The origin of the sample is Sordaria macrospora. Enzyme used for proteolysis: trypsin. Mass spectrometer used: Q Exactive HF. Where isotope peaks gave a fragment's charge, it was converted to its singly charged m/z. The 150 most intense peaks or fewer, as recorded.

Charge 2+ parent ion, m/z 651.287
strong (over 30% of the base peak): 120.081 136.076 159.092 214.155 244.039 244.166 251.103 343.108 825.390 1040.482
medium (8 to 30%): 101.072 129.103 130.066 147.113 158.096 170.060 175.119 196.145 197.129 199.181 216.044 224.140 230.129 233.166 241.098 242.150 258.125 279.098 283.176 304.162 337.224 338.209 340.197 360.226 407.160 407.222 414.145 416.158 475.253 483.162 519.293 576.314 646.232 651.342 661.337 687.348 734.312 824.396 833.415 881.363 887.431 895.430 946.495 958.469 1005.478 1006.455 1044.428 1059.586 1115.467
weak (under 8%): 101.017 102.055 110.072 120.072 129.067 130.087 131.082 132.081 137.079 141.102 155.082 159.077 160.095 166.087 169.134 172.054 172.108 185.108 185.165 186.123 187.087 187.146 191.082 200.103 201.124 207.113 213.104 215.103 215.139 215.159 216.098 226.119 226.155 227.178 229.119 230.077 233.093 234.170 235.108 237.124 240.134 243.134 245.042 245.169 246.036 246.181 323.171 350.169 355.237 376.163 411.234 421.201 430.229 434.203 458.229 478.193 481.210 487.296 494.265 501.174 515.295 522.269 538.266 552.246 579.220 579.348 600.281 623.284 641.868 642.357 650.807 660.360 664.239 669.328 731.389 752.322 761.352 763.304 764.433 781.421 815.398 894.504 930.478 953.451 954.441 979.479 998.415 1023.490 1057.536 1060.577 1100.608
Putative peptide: DYQAYWDNVK
Assignment confidence: 0.90
Modified residues: none; Molecular formula: C60H80N14O19; Explained intensity: 24%; Cleavages seen: 8 of 9; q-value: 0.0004; From protein: Phenylalanine--tRNA ligase alpha subunit (SMACR_09396, A0A8S8ZH54); Protein positions: 304-313; Species: Sordaria macrospora; Order not fixed by the main ion series: D1-Y2
Identified fragments:
| m/z | ion |
|---|---|
| 101.072 | immonium Q |
| 129.103 | y1-H2O |
| 130.087 | y1-NH3 |
| 136.076 | immonium Y |
| 137.079 | immonium Y isotope |
| 147.113 | y1 |
| 159.092 | immonium W |
| 160.095 | immonium W isotope |
| 246.181 | y2 |
| 251.103 | a2 |
| 279.098 | b2 |
| 360.226 | y3 |
| 407.160 | b3 |
| 416.158 | int. WDN |
| 458.229 | y4-NH3 |
| 475.253 | y4 |
| 478.193 | b4 |
| 579.220 | int. YWDN |
| 661.337 | y5 |
| 824.396 | y6 |
| 895.430 | y7 |
| 1005.478 | y8-H2O |
| 1006.455 | y8-NH3 |
| 1023.490 | y8 |